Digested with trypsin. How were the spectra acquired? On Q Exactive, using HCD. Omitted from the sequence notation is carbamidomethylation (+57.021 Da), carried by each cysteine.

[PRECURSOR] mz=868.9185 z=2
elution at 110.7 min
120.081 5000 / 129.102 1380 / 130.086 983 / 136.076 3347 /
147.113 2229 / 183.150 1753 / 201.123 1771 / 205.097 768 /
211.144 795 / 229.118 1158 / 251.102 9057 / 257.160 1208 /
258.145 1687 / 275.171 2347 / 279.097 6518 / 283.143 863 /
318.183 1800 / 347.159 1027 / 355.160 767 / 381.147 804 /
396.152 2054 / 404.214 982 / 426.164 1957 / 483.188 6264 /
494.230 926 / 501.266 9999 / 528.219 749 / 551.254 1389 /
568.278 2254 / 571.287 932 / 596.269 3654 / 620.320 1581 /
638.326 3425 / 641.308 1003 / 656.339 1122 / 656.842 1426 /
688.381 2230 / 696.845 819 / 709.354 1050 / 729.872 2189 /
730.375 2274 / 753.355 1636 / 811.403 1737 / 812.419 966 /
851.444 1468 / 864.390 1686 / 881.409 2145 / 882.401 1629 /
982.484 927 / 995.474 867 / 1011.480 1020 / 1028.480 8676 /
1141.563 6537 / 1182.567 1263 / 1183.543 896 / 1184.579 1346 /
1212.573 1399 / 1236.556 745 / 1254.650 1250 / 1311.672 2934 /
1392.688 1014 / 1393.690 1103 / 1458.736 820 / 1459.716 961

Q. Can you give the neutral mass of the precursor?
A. The expression (m/z − 1.00728) × 2 evaluates to 1735.822 Da.

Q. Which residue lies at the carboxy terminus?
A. The residue is lysine (K).

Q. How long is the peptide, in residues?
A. 14 residues in total.

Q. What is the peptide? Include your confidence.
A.
1) DYFGLLFQDHPEQK (firm, 99%)

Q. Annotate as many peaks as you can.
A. {"147.113": "y1", "275.171": "y2", "404.214": "y3", "501.266": "y4", "638.326": "y5", "753.355": "y6", "881.409": "y7", "1028.480": "y8", "1141.563": "y9", "571.287": "y9++", "1254.650": "y10", "1311.672": "y11", "656.339": "y11++", "1458.736": "y12", "729.872": "y12++", "811.403": "y13++", "279.097": "b2", "426.164": "b3", "483.188": "b4", "596.269": "b5", "709.354": "b6", "1236.556": "b10", "129.102": "y1-H2O", "130.086": "y1-NH3", "257.160": "y2-H2O", "258.145": "y2-NH3", "620.320": "y5-H2O", "864.390": "y7-NH3", "251.102": "a2", "568.278": "a5", "205.097": "int(FG)", "318.183": "int(FGL)", "355.160": "int(PEQ)", "528.219": "int(FQDH)", "120.081": "Imm-F", "136.076": "Imm-Y", "656.842": "y11++ iso1", "730.375": "y12++ iso1"}